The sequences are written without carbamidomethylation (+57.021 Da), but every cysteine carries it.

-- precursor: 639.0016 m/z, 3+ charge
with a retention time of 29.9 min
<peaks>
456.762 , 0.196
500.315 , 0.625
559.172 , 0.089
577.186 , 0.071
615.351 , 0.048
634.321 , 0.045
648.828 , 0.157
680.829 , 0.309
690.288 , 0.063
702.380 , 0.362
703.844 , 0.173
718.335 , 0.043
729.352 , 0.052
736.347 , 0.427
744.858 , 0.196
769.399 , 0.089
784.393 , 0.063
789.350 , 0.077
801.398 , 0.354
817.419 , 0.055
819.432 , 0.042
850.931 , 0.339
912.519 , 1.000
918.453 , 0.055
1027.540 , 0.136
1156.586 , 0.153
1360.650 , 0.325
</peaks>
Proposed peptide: TLVIQGM(+15.99)EDPISDPQKK
P(correct): 99%
Alternatives: none found
Formula: C82H139N21O29S | Theoretical neutral mass: 1913.9768 Da | Explained intensity: 85% | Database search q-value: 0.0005 | Measured neutral mass: 1913.983 Da | Order taken from the database: T1-L2, G6-M7, P10-I11, P14-K17
Interpreted peaks:
500.315  y4
615.351  y5
702.380  y6
912.519  y8
456.762  y8^2
1027.540  y9
1156.586  y10
1360.650  y12
680.829  y12^2
744.858  y13^2
801.398  y14^2
850.931  y15^2
648.828  y12-CH4SO^2
736.347  y13-NH3^2
769.399  y14-CH4SO^2

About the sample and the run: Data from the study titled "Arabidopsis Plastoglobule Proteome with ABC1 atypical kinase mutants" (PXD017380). Organism of origin: Arabidopsis thaliana. Sample details: strain: Col-0; time: 2.5 weeks growth; medium: soil, 16 hour photoperiod. Proteolysis: trypsin. The instrument used was Q Exactive.